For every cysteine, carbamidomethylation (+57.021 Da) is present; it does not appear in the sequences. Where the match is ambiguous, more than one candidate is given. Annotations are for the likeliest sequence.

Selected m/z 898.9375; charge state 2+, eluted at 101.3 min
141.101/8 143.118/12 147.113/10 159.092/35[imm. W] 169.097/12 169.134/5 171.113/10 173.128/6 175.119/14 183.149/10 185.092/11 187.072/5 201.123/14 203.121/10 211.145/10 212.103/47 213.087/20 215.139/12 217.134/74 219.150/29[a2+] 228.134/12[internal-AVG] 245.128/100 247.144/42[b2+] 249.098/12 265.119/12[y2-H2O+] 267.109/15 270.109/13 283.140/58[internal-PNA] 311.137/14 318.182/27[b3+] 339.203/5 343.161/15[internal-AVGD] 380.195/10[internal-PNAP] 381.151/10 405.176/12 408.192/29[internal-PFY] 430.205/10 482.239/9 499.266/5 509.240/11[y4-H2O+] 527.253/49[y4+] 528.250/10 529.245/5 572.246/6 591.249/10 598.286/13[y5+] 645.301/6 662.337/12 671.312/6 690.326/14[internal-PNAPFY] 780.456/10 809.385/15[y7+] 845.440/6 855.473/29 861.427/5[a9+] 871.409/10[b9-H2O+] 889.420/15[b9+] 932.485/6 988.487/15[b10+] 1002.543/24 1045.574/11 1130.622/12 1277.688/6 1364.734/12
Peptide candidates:
- FVAVGDWGGVPNAPFYT (confidence 90%)
Elemental formula: C87H117N19O23 | Matched intensity: 39% | Cleavages seen: 6 of 16 | Source protein: Tartrate-resistant acid phosphatase type 5 (ACP5, F6WFF6) | Location: 28-44 | Organism: Equus caballus | Termini: one end was not made by the enzyme | Stretches of unproven order: F1-V2, V4-G9, P11-N12, P14-T17

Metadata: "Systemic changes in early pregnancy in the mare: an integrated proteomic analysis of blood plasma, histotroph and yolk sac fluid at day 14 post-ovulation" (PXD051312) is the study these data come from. Material from Equus caballus was analysed. Digested with trypsin. Tandem mass spectra were obtained by HCD.